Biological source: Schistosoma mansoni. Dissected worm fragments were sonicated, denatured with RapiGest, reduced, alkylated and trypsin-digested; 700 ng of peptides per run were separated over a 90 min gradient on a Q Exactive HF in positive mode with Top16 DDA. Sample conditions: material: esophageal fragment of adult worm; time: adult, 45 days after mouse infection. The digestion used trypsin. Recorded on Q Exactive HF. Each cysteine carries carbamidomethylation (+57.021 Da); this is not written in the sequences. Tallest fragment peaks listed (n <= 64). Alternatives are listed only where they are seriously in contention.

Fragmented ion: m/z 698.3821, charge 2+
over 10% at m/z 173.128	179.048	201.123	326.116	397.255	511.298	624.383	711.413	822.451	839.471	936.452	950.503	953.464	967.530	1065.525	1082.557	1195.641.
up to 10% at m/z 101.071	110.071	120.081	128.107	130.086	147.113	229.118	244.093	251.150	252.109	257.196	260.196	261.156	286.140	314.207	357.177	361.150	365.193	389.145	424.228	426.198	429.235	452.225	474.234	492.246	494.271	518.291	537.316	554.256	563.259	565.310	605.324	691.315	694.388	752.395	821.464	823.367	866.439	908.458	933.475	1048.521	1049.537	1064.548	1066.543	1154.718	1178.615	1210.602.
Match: SILDQQSINHLK (prob. 0.99)
Mods: none; Elemental formula: C60H102N18O20; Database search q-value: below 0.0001; Species: Schistosoma mansoni; Order not fixed by the main ion series: S1-I2
Assignments:
147.113: y1
260.196: y2
397.255: y3
511.298: y4
624.383: y5
711.413: y6
839.471: y7
967.530: y8
1082.557: y9
1195.641: y10
201.123: b2
314.207: b3
429.235: b4
130.086: y1-NH3
494.271: y4-NH3
694.388: y6-NH3
821.464: y7-H2O
822.451: y7-NH3
950.503: y8-NH3
1064.548: y9-H2O
1065.525: y9-NH3
1178.615: y10-NH3
173.128: a2
229.118: internal LD
244.093: internal DQ
251.150: internal HL
252.109: internal NH
357.177: internal LDQ
365.193: internal INH
452.225: internal SINH
101.071: Q immonium
110.071: H immonium
Probably co-isolated: VSGSLSNFSSAVNK (2+), giving y2 261.156, y5 518.291, y6 605.324, y7 752.395, y8 866.439, y9 953.464, y12 1210.602